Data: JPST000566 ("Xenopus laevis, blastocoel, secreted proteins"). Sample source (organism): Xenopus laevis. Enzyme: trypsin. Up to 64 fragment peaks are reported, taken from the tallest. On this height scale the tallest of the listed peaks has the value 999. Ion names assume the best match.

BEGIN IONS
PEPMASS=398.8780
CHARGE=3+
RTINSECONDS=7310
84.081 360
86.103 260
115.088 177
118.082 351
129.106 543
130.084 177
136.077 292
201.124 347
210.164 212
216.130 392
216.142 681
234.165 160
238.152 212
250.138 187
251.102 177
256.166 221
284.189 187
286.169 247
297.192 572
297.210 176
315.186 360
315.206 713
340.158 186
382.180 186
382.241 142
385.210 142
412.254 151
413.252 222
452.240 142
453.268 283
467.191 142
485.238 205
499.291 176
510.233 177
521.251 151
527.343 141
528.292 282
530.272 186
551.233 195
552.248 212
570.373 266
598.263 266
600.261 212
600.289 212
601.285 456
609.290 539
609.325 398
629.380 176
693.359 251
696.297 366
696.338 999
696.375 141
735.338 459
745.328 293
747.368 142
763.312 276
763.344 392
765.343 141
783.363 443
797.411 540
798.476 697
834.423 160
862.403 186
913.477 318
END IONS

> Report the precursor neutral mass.
Take the m/z, subtract 1.00728, multiply what remains by 3, and you get 1193.612 Da.

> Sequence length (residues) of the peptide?
Length: 11 residues.

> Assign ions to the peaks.
y1 +V 118.082, y5 609.290, y6 +S 696.338, y7 +S 783.363, b2 +SK 216.130, b3 +V 315.206, b4 +P 412.254, b5 +S 499.291, b5 2+ 250.138, y6-NH3 2+ 340.158, y7-H2O 765.343, y8-H2O 862.403, b3-H2O 297.192, b10-H2O 2+ 530.272, internal PSSGR 485.238, imm. K-NH3 84.081, imm. Y 136.077

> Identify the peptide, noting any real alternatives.
SKVPSSGRDYV (high)

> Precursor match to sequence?
+6.8 ppm, based on a calculated m/z of 398.8753.

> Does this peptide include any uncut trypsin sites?
No cut occurred after K2 and R8, so the count is 2.

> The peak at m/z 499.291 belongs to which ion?
m/z 499.291: b5, the first 5 residues (SKVPS), charge 1+.